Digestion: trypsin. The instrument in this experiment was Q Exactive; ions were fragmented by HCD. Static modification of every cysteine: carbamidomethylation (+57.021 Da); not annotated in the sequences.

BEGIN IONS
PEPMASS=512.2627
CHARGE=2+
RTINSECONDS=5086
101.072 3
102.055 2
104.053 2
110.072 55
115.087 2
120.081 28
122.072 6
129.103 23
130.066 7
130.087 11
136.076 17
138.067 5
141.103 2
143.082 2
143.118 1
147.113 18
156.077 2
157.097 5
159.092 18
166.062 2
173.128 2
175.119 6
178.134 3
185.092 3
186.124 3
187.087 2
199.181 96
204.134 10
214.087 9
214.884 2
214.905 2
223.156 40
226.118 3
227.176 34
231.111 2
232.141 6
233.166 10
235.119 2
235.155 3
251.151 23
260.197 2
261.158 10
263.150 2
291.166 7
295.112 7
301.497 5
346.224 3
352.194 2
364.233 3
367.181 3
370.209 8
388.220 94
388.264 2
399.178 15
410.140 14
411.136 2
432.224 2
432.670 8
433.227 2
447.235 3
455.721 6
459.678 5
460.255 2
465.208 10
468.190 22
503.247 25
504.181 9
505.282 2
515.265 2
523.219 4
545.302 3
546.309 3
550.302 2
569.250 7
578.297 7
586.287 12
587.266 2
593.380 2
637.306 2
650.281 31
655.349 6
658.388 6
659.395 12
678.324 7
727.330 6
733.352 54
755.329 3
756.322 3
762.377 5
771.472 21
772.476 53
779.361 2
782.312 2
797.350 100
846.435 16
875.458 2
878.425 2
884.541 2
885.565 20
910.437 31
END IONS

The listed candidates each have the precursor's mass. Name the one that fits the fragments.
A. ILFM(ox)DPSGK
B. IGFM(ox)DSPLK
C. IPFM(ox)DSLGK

ILFM(ox)DPSGK, choice A.

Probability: 99%
Peak assignments:
y1 147.113
y2 204.134
y3 291.166
y4 388.220
y5 503.247
y6 650.281
y7 797.350
y7++ 399.178
y8 910.437
y8++ 455.721
b2 227.176
b6 733.352
y1-H2O 129.103
y1-NH3 130.087
y2-H2O 186.124
y4-H2O 370.209
y6-CH4SO 586.287
y7-CH4SO++ 367.181
y8-CH4SO 846.435
a2 199.181
int PS-CO 157.097
int PS 185.092
int LF-CO 233.166
int LF 261.158
int FM(ox) 295.112
int FM(ox)D 410.140
int LFM(ox)D 523.219
immonium M 104.053
immonium F 120.081